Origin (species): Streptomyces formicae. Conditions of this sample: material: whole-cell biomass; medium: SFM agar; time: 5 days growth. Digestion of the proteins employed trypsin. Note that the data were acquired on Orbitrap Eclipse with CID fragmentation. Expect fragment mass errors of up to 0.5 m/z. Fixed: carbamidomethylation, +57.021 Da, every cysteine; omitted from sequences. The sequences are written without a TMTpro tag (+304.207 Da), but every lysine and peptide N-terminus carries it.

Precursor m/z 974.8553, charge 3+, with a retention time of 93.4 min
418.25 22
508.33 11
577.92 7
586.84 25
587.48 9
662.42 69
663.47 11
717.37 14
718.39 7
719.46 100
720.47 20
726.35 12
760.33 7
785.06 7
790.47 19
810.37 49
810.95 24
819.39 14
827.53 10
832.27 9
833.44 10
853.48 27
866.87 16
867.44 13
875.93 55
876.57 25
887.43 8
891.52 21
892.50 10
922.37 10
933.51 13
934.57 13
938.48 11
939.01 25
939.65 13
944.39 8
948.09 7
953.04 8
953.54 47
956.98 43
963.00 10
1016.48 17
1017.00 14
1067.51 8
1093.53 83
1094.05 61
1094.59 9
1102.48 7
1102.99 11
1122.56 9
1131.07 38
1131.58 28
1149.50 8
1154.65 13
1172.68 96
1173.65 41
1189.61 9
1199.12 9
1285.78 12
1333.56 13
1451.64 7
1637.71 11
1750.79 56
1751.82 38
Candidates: {"LPADGEFDGSGTWIPLATAGPGGK": "confident, 99%"}
Modifications: only the fixed ones
Calculated mass: 2921.5420 Da
Error: +0.7 ppm
Explained intensity: 63%
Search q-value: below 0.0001
Protein: Phosphatase (KY5_4167, A0A291QCK8)
Residues: 445-468
Organism: Streptomyces formicae
Measured neutral mass: 2921.544 Da
Assigned peaks: 418.25: b1; 508.33: y2; 577.92: y10-18^2; 586.84: y10^2; 662.42: y4; 663.47: y4 iso1; 717.37: b12-18^2; 719.46: y5; 720.47: y5 iso1; 726.35: b12^2; 790.47: y6; 810.37: b13-18^2; 819.39: b13^2; 875.93: b14^2; 887.43: b6; 891.52: y7; 892.50: y7 iso1; 1017.00: b17^2; 1067.51: b18^2; 1093.53: b19-18^2; 1131.07: b20^2; 1149.50: b8; 1154.65: y10-18; 1172.68: y10; 1173.65: y10 iso1; 1199.12: b22-18^2; 1285.78: y11; 1451.64: b12; 1637.71: b13; 1750.79: b14; 1751.82: b14 iso1